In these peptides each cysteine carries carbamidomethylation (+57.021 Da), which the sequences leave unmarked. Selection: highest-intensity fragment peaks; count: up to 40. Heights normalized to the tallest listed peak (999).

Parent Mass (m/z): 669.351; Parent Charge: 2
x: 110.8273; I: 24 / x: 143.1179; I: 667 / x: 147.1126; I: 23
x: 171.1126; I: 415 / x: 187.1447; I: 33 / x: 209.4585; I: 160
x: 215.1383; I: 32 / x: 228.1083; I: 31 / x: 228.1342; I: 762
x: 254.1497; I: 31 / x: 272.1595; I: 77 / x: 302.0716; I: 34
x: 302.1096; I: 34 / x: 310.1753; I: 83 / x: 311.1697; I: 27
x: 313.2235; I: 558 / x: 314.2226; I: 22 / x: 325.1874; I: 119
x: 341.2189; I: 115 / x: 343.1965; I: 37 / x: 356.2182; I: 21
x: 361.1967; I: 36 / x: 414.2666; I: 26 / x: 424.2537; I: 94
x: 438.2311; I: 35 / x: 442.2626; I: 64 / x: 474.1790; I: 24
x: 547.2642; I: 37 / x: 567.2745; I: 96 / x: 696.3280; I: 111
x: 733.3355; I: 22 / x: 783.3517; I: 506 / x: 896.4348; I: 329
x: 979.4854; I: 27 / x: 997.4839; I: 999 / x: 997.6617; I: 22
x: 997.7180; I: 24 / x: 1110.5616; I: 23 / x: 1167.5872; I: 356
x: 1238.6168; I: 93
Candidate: VAGITLSEEQYK
How sure: confident, 99%
Elemental formula: C59H96N14O21
Monoisotopic mass: 1336.6874 Da
Bonds covered: 10 of 11
Fragment ions: a2 at 143.1179; y1 at 147.1126; b2 at 171.1126; internal-IT-CO at 187.1447; internal-IT at 215.1383; b3 at 228.1342; internal-GIT-H2O at 254.1497; internal-GIT at 272.1595; y2 at 310.1753; a4 at 313.2235; b4 at 341.2189; internal-AGIT at 343.1965; b5-H2O at 424.2537; y3 at 438.2311; b5 at 442.2626; internal-SEEQ at 474.1790; y4 at 567.2745; y6 at 783.3517; y7 at 896.4348; y8 at 997.4839; y9 at 1110.5616; y10 at 1167.5872; y11 at 1238.6168

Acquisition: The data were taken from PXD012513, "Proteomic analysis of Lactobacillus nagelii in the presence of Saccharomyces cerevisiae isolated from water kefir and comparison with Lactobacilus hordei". The enzyme used for digestion was trypsin. Fragmentation: HCD; instrument: Q Exactive HF.